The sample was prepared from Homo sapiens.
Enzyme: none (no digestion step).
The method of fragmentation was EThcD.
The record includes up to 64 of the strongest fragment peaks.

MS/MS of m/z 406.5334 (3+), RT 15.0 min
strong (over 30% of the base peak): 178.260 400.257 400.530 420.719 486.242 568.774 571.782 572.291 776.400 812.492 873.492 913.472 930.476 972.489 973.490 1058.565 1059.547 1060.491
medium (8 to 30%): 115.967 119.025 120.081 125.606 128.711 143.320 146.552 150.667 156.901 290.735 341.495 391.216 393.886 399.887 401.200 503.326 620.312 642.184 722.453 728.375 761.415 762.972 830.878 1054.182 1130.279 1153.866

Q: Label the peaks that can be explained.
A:
- 420.719: y6++
- 486.242: z7++
- 620.312: c5+
- 776.400: c6+
- 913.472: c7+
- 1060.491: c8+
- 972.489: z7+H+
- 400.530: p-H2O+++
- 120.081: imm F
- 973.490: z7+H+ isotope

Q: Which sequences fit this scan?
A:
1) ETFPQRHM(+15.99)R 99%

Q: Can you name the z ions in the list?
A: z7.

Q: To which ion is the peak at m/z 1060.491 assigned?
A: The signal at m/z 1060.491 corresponds to c8+, namely the first 8 residues (ETFPQRHM), charge 1+.

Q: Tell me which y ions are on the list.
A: y6.